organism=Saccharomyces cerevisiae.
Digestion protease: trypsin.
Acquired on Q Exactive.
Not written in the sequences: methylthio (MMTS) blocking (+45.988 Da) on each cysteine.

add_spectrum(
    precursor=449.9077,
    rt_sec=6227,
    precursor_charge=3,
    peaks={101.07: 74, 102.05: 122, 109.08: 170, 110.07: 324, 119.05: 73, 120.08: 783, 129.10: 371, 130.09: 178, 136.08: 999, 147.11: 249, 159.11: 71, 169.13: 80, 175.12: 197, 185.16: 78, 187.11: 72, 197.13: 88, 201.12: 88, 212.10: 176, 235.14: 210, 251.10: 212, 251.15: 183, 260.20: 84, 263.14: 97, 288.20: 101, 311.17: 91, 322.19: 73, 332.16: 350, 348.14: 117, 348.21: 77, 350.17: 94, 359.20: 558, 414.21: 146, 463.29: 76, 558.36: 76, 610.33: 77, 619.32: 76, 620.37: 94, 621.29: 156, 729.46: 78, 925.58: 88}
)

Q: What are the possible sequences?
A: LHYITVFDPSR (almost certain)

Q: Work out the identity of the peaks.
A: 175.12 (y1) | 359.20 (y3) | 621.29 (y5) | 251.15 (b2) | 414.21 (b3) | 610.33 (b5-H2O) | 201.12 (int. TV) | 110.07 (immonium H) | 120.08 (immonium F) | 136.08 (immonium Y)